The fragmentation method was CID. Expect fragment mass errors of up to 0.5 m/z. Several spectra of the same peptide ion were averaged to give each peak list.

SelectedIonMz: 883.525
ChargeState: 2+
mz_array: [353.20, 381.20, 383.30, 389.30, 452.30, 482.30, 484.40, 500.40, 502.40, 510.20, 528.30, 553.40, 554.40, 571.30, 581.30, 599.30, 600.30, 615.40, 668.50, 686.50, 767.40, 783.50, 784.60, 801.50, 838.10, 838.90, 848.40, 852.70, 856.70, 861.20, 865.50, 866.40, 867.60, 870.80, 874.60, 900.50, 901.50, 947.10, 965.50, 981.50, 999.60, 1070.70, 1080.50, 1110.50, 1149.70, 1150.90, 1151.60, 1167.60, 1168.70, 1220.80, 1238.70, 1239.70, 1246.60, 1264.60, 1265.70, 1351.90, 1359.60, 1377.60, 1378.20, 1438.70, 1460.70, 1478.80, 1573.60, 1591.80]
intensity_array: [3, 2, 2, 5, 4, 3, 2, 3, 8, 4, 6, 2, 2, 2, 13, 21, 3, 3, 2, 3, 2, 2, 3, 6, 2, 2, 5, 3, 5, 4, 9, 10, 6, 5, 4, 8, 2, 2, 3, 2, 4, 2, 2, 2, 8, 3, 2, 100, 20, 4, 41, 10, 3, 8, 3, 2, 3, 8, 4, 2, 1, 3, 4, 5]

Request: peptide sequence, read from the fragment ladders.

The precursor is at m/z 883.525, its charge is 2+, and its neutral mass is 1765.035 Da.

Beginning at water plus a proton (19.018), read the y ions from the C-terminus:
y? 389.30: +370.28 = an unread stretch
y? 502.40: +113.10 = L/I
y? 615.40: +113.00 = L/I
y? 686.50: +71.10 = A
y? 801.50: +115.00 = D
y? 900.50: +99.00 = V
y? 999.60: +99.10 = V
y? 1070.70: +71.10 = A
y? 1167.60: +96.90 = P
y? 1238.70: +71.10 = A
y? 1438.70: +200.00 = a gap that fits A + E, or C + P, or L/I + S, or T + V (order open)
The last y ion falls 327.34 short of MH+, which corresponds to an unread stretch

b series, N-terminal end first, starting from the mass of a proton (1.007):
b? 528.30: +527.29 = an unread stretch
b? 599.30: +71.00 = A
b? 767.40: +168.10 = a gap that fits A + P (order open)
b? 866.40: +99.00 = V
b? 965.50: +99.10 = V
b? 1080.50: +115.00 = D
b? 1151.60: +71.10 = A
b? 1264.60: +113.00 = L/I
b? 1377.60: +113.00 = L/I
b? 1478.80: +101.20 = T
b? 1591.80: +113.00 = L/I
Interval from the last b ion to the full peptide (MH+ less H2O): 156.23 = R

Sequence with mass gaps: [gap 327.34][gap 200.00]APAVVDALLTLR. Read L as L or I.

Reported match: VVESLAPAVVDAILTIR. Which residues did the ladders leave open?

The gap of 327.34 is VVE, calculated 327.179.
The gap of 200.00 is SL, calculated 200.116.
The whole peptide comes to 1765.035 Da, against 1765.035 measured.

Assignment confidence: high
Peak annotations: 1167.60 (y11) | 1238.70 (y12) | 599.30 (b6) | 1168.70 (y11 isotope) | 581.30 (b6-18) | 1239.70 (y12 isotope) | 866.40 (b9) | 1377.60 (b14) | 1149.70 (y11-18) | 502.40 (y4) | 1264.60 (b13) | 900.50 (y8) | 801.50 (y7) | 528.30 (b5) | 867.60 (b9 isotope) | 389.30 (y3) | 848.40 (b9-18) | 1591.80 (b16) | 510.20 (b5-18) | 874.60 (prec-18(2+)) | 999.60 (y9) | 1220.80 (y12-18) | 600.30 (b6 isotope) | 965.50 (b10) | 1265.70 (b13 isotope) | 1246.60 (b13-18) | 1359.60 (b14-18) | 686.50 (y6) | 615.40 (y5) | 1478.80 (b15) | 484.40 (y4-18) | 901.50 (y8 isotope) | 767.40 (b8) | 1080.50 (b11) | 1438.70 (y14) | 1151.60 (b12) | 571.30 (a6) | 1070.70 (y10) | 981.50 (y9-18) | 1460.70 (b15-18)